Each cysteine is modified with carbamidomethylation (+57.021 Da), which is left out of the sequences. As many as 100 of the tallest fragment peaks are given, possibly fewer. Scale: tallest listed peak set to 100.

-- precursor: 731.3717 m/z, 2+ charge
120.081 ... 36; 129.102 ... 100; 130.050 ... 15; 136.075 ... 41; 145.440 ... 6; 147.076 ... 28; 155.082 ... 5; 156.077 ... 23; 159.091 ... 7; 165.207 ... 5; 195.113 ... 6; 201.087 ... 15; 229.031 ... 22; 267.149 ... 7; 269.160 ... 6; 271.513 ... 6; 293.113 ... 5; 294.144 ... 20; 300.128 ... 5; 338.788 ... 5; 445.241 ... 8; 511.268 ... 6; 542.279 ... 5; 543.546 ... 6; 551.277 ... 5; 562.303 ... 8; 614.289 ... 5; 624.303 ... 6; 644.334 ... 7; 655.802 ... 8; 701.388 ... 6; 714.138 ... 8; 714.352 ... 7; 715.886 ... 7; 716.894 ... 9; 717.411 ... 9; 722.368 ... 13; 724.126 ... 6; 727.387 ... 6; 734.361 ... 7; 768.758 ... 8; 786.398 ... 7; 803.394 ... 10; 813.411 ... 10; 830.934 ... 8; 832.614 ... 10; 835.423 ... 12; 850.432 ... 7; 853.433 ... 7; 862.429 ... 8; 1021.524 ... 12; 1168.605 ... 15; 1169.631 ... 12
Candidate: KGSATKDFSVFFQ - 0.90
Calculated monoisotopic mass: 1460.7300 Da; Precursor error: -0.8 ppm; Precursor neutral mass: 1460.729 Da
Identified fragments: 120.08 = immonium F; 130.05 = y1-NH3; 147.08 = y1; 294.14 = y2; 445.24 = b5; 511.27 = b10^2; 722.37 = prec-H2O^2; 835.42 = b8; 1021.52 = b10; 1168.61 = b11

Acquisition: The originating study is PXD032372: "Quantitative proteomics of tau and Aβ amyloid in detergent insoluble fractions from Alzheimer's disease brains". The sample derives from Homo sapiens. Conditions of this sample: material: frontal cortex; clinical group: Alzheimer's disease. Enzymatic digestion was performed using Lys-N. Precursors were fragmented using HCD; instrument: Orbitrap Eclipse.